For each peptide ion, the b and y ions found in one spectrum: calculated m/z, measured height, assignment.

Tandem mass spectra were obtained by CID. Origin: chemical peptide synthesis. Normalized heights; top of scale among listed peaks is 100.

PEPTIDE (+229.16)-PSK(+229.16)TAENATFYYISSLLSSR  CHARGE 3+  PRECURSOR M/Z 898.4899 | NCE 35
#1 327.223 1 "b1"
#2 349.183 4 "y3"
#3 386.260 4 "b3^2"
#4 414.255 4 "b2"
#5 431.753 1 "y8^2"
#6 436.784 6 "b4^2"
#7 462.267 7 "y4"
#8 472.302 13 "b5^2"
#9 513.285 2 "y9^2"
#10 536.824 32 "b6^2"
#11 575.351 8 "y5"
#12 593.845 41 "b7^2"
#13 594.817 15 "y10^2"
#14 629.364 54 "b8^2"
#15 662.383 16 "y6"
#16 668.351 4 "y11^2"
#17 679.888 43 "b9^2"
#18 718.875 7 "y12^2"
#19 749.415 45 "y7"
#20 753.422 81 "b10^2"
#21 754.393 11 "y13^2"
#22 771.513 6 "b3"
#23 811.415 9 "y14^2"
#24 834.953 100 "b11^2"
#25 862.499 66 "y8"
#26 872.561 23 "b4"
#27 875.936 11 "y15^2"
#28 911.455 5 "y16^2"
#29 916.485 56 "b12^2"
#30 943.598 8 "b5"
#31 961.978 3 "y17^2"
#32 973.027 35 "b13^2"
#33 1016.543 20 "b14^2"
#34 1025.563 46 "y9"
#35 1060.059 8 "b15^2"
#36 1072.640 6 "b6"
#37 1116.601 7 "b16^2"
#38 1140.607 4 "y18^2"
#39 1173.143 7 "b17^2"
#40 1184.123 5 "y19^2"
#41 1186.683 4 "b7"
#42 1188.626 50 "y10"
#43 1216.659 6 "b18^2"
#44 1257.720 3 "b8"
#45 1260.175 12 "b19^2"
#46 1335.694 28 "y11"
#47 1358.768 3 "b9"
#48 1436.742 17 "y12"
#49 1505.836 3 "b10"
#50 1507.779 6 "y13"
#51 1621.822 11 "y14"
#52 1750.865 3 "y15"
#53 1821.902 2 "y16"
#54 1922.949 2 "y17"

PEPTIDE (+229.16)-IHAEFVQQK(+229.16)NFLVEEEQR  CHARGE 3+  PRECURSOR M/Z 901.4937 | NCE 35
#1 303.178 13 "y2"
#2 340.700 2 "b4^2"
#3 343.254 15 "b1"
#4 414.234 5 "b5^2"
#5 432.220 7 "y3"
#6 463.768 3 "b6^2"
#7 480.313 13 "b2"
#8 551.350 8 "b3"
#9 561.263 15 "y4"
#10 591.827 1 "b8^2"
#11 680.393 15 "b4"
#12 690.305 10 "y5"
#13 760.917 11 "y10^2"
#14 770.456 18 "b9^2"
#15 789.374 11 "y6"
#16 824.946 12 "y11^2"
#17 827.461 36 "b5"
#18 888.976 4 "y12^2"
#19 901.012 1 "b11^2"
#20 902.458 2 "y7"
#21 926.530 11 "b6"
#22 938.510 10 "y13^2"
#23 957.554 33 "b12^2"
#24 1007.088 31 "b13^2"
#25 1012.044 29 "y14^2"
#26 1049.526 9 "y8"
#27 1054.588 7 "b7"
#28 1071.609 32 "b14^2"
#29 1076.565 22 "y15^2"
#30 1112.084 42 "y16^2"
#31 1136.130 25 "b15^2"
#32 1163.569 13 "y9"
#33 1180.613 100 "y17^2"
#34 1182.647 6 "b8"
#35 1200.652 51 "b16^2"
#36 1264.681 17 "b17^2"
#37 1520.827 3 "y10"
#38 1648.886 2 "y11"
#39 1776.944 1 "y12"
#40 1801.016 1 "b11"

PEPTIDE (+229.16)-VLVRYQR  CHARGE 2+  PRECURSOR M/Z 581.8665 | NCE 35
#1 175.119 25 "y1"
#2 303.178 10 "y2"
#3 329.239 55 "b1"
#4 349.250 30 "b4^2"
#5 417.751 10 "y6^2"
#6 430.781 15 "b5^2"
#7 442.323 40 "b2"
#8 466.241 40 "y3"
#9 494.811 95 "b6^2"
#10 541.391 75 "b3"
#11 622.342 10 "y4"
#12 697.492 30 "b4"
#13 721.410 20 "y5"
#14 834.494 35 "y6"
#15 860.556 15 "b5"
#16 988.614 100 "b6"

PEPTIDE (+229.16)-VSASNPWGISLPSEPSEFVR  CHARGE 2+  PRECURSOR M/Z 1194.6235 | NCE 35
#1 416.271 5 "b2"
#2 421.256 4 "y3"
#3 487.308 7 "b3"
#4 574.340 9 "b4"
#5 637.330 1 "y5"
#6 688.383 41 "b5"
#7 734.383 47 "y6"
#8 785.435 7 "b6"
#9 863.426 3 "y7"
#10 950.458 4 "y8"
#11 951.473 1 "y17^2"
#12 971.515 12 "b7"
#13 986.992 2 "y18^2"
#14 1028.536 26 "b8"
#15 1030.508 6 "y19^2"
#16 1047.510 100 "y9"
#17 1141.620 39 "b9"
#18 1160.595 15 "y10"
#19 1228.652 20 "b10"
#20 1247.627 53 "y11"
#21 1341.736 25 "b11"
#22 1360.711 10 "y12"
#23 1417.732 24 "y13"
#24 1525.821 2 "b13"
#25 1603.812 6 "y14"
#26 1654.864 15 "b14"
#27 1700.864 42 "y15"
#28 1814.907 5 "y16"
#29 1901.939 6 "y17"
#30 1967.991 1 "b17"
#31 1972.976 3 "y18"

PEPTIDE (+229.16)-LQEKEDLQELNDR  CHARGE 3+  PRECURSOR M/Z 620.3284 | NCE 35
#1 175.119 6 "y1"
#2 259.140 3 "y4^2"
#3 290.146 12 "y2"
#4 323.661 3 "y5^2"
#5 343.254 9 "b1"
#6 364.729 18 "b4^2"
#7 387.691 6 "y6^2"
#8 404.189 32 "y3"
#9 429.250 24 "b5^2"
#10 444.233 9 "y7^2"
#11 471.313 24 "b2"
#12 486.764 47 "b6^2"
#13 501.746 9 "y8^2"
#14 517.273 59 "y4"
#15 543.306 53 "b7^2"
#16 566.267 12 "y9^2"
#17 600.355 82 "b3"
#18 607.335 47 "b8^2"
#19 630.315 12 "y10^2"
#20 646.315 76 "y5"
#21 671.856 18 "b9^2"
#22 694.836 9 "y11^2"
#23 728.450 38 "b4"
#24 758.866 26 "y12^2"
#25 774.374 100 "y6"
#26 785.420 12 "b11^2"
#27 842.933 50 "b12^2"
#28 857.493 12 "b5"
#29 887.458 56 "y7"
#30 972.520 18 "b6"
#31 1002.485 26 "y8"
#32 1085.604 15 "b7"
#33 1131.528 15 "y9"

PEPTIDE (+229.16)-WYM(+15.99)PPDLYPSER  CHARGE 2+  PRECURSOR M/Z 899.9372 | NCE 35
#1 416.250 14 "b1"
#2 488.246 10 "y4"
#3 579.313 23 "b2"
#4 651.310 5 "y5"
#5 726.348 24 "b3"
#6 764.394 100 "y6"
#7 823.401 1 "b4"
#8 879.421 4 "y7"
#9 976.473 4 "y8"
#10 1035.481 43 "b6"
#11 1073.526 50 "y9"
#12 1148.565 4 "b7"
#13 1220.562 7 "y10"
#14 1311.628 10 "b8"
#15 1383.625 9 "y11"
#16 1624.755 4 "b11"

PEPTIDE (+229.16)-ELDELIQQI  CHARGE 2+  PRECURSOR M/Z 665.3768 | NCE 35
#1 260.160 10 "y2"
#2 388.219 18 "y3"
#3 472.297 42 "b2"
#4 501.303 7 "y4"
#5 587.324 3 "b3"
#6 614.387 3 "y5"
#7 716.366 5 "b4"
#8 743.430 1 "y6"
#9 829.450 33 "b5"
#10 942.535 100 "b6"
#11 1070.593 37 "b7"
#12 1198.652 1 "b8"

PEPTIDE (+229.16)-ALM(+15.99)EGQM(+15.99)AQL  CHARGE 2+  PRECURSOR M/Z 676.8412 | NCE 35
#1 260.160 21 "y2"
#2 301.207 21 "b1"
#3 331.198 21 "y3"
#4 414.291 29 "b2"
#5 478.233 29 "y4"
#6 561.327 50 "b3"
#7 606.292 7 "y5"
#8 690.369 29 "b4"
#9 747.391 14 "b5"
#10 792.356 21 "y7"
#11 875.449 86 "b6"
#12 939.391 14 "y8"
#13 1022.485 79 "b7"
#14 1052.475 21 "y9"
#15 1093.522 100 "b8"

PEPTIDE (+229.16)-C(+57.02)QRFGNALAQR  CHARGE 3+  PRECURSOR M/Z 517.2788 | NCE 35
#1 175.119 18 "y1"
#2 303.178 4 "y2"
#3 336.693 1 "y6^2"
#4 337.684 19 "b3^2"
#5 374.215 27 "y3"
#6 390.201 18 "b1"
#7 411.218 2 "b4^2"
#8 438.738 1 "y8^2"
#9 439.729 4 "b5^2"
#10 487.299 34 "y4"
#11 496.750 28 "b6^2"
#12 532.269 48 "b7^2"
#13 558.336 19 "y5"
#14 580.818 11 "y10^2"
#15 588.811 79 "b8^2"
#16 624.329 86 "b9^2"
#17 672.379 11 "y6"
#18 674.361 26 "b3"
#19 688.359 100 "b10^2"
#20 729.400 18 "y7"
#21 876.469 17 "y8"
#22 878.450 2 "b5"
#23 1247.652 3 "b9"

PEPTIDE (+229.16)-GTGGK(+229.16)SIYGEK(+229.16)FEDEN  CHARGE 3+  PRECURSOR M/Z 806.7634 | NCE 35
#1 430.274 22 "b5^2"
#2 473.790 33 "b6^2"
#3 530.332 78 "b7^2"
#4 611.863 78 "b8^2"
#5 640.374 11 "b9^2"
#6 704.895 100 "b10^2"
#7 883.524 22 "b11^2"
#8 1010.499 33 "y6"
#9 1059.656 11 "b7"
#10 1066.549 22 "y15^2"
#11 1196.563 22 "y8"
#12 1359.627 11 "y9"

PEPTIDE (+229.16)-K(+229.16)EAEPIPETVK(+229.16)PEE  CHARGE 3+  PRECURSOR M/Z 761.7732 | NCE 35
#1 277.103 2 "y2"
#2 294.218 2 "b1^2"
#3 358.739 12 "b2^2"
#4 374.156 22 "y3"
#5 394.258 10 "b3^2"
#6 415.745 11 "y5^2"
#7 458.779 41 "b4^2"
#8 507.305 68 "b5^2"
#9 530.790 2 "y7^2"
#10 563.847 100 "b6^2"
#11 579.316 49 "y8^2"
#12 587.428 12 "b1"
#13 612.374 2 "b7^2"
#14 635.858 1 "y9^2"
#15 676.895 12 "b8^2"
#16 684.385 4 "y10^2"
#17 716.471 4 "b2"
#18 727.419 10 "b9^2"
#19 731.414 30 "y4"
#20 748.906 1 "y11^2"
#21 776.953 5 "b10^2"
#22 784.424 45 "y12^2"
#23 787.508 6 "b3"
#24 830.482 16 "y5"
#25 916.550 28 "b4"
#26 931.530 21 "y6"
#27 955.582 68 "b11^2"
#28 1004.108 18 "b12^2"
#29 1013.603 6 "b5"
#30 1060.572 7 "y7"
#31 1126.687 52 "b6"
#32 1157.625 83 "y8"
#33 1270.709 2 "y9"
#34 1367.762 10 "y10"

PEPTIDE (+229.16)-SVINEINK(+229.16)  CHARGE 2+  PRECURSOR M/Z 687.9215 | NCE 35
#1 317.202 44 "b1"
#2 366.726 2 "y4^2"
#3 376.276 35 "y1"
#4 416.271 69 "b2"
#5 490.319 66 "y2"
#6 529.355 64 "b3"
#7 529.824 13 "y7^2"
#8 603.403 87 "y3"
#9 643.398 47 "b4"
#10 732.445 35 "y4"
#11 772.440 100 "b5"
#12 846.488 100 "y5"
#13 885.524 51 "b6"
#14 959.572 78 "y6"
#15 999.567 34 "b7"
#16 1058.641 37 "y7"

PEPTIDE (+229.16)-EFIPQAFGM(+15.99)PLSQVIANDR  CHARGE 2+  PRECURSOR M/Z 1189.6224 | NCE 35
#1 359.213 12 "b1"
#2 506.281 44 "b2"
#3 619.365 100 "b3"
#4 844.477 12 "b5"
#5 880.443 6 "y16^2"
#6 902.469 6 "y8"
#7 915.514 19 "b6"
#8 1062.582 19 "b7"
#9 1112.606 38 "y10"
#10 1119.604 6 "b8"
#11 1266.639 12 "b9"
#12 1316.663 12 "y12"
#13 1463.731 6 "y13"
#14 1759.880 56 "y16"